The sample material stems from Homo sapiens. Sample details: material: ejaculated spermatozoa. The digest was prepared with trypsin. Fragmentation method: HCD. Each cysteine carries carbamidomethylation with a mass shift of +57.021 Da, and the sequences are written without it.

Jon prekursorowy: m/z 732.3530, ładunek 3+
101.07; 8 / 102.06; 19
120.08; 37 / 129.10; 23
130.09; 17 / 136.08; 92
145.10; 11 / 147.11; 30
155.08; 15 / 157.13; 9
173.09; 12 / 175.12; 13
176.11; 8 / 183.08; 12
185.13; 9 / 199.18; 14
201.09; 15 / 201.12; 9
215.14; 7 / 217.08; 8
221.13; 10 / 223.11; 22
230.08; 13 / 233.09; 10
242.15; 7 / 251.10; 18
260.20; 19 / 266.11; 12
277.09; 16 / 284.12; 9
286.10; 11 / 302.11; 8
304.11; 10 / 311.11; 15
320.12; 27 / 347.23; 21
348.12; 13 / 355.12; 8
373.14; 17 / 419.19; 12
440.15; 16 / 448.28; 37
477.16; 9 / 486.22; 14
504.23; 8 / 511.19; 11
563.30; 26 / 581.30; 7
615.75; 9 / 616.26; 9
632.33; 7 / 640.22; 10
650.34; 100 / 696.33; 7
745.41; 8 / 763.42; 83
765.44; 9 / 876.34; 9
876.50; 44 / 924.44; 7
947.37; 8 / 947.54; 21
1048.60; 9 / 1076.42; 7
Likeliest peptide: YSSVYM(+15.99)EAEATALLSDTSLK
Confidence: near certain
Other possibilities: none close
Molecular formula: C95H151N21O36S
Theoretical neutral mass: 2194.0351 Da
Mass error: +0.9 ppm
Bonds covered: 14 of 19
Taxon: Homo sapiens
Order not shown by the fragments: Y1-S2, S3-E7
Ions assigned:
147.11,y1
260.20,y2
347.23,y3
448.28,y4
563.30,y5
650.34,y6
763.42,y7
876.50,y8
947.54,y9
1048.60,y10
251.10,b2
876.34,b7
947.37,b8
1076.42,b9
129.10,y1-H2O
130.09,y1-NH3
632.33,y6-H2O
745.41,y7-H2O
233.09,b2-H2O
320.12,b3-H2O
419.19,b4-H2O
223.11,a2
145.10,internal-AT-CO
155.08,internal-AT-H2O
157.13,internal-AL-CO
173.09,internal-AT
183.08,internal-EA-H2O
185.13,internal-AL
201.09,internal-EA
201.12,internal-LS
217.08,internal-DT
277.09,internal-M(+15.99)E
286.10,internal-SDT-H2O
304.11,internal-SDT
311.11,internal-YM(+15.99)
348.12,internal-M(+15.99)EA
440.15,internal-YM(+15.99)E
477.16,internal-M(+15.99)EAE
511.19,internal-YM(+15.99)EA
102.06,imm(E)
136.08,imm(Y)